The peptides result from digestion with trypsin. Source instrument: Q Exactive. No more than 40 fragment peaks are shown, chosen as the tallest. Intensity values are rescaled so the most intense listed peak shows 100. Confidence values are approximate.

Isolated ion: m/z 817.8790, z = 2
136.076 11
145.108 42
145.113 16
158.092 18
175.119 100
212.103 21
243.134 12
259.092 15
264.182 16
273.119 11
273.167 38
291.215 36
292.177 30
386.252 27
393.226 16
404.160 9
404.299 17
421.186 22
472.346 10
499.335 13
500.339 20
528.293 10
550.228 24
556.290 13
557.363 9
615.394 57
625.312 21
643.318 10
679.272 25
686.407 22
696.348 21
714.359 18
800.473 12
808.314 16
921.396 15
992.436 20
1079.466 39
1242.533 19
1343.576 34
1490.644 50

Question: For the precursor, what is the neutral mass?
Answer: M = (m/z − 1.00728) × 2 = 1633.743 Da.

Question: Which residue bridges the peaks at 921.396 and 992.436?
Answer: Delta = 71.040; match: alanine (A) (residue mass 71.037).

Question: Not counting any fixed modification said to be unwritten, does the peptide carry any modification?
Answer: Yes, modified as follows: an iTRAQ 4-plex tag on the N-terminus.

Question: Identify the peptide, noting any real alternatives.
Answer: {"(itraq4)-FTYSALEEEMDR": "99%"}

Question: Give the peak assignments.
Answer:
imm. Y 136.076
intact tag 145.108
y1-NH3 158.092
y1 175.119
LE internal 243.134
EE internal 259.092
a1 264.182
y2-NH3 273.119
b1 292.177
b2 393.226
y3-NH3 404.160
y3 421.186
a3 528.293
y4 550.228
b3 556.290
b4-H2O 625.312
b4 643.318
y5 679.272
b5-H2O 696.348
b5 714.359
y6 808.314
y7 921.396
y8 992.436
y9 1079.466
y10 1242.533
y11 1343.576

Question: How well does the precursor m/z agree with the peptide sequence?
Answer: With a calculated m/z of 817.8781, the error comes to +1.1 ppm.

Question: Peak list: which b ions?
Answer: b1, b2, b3, b4 and b5.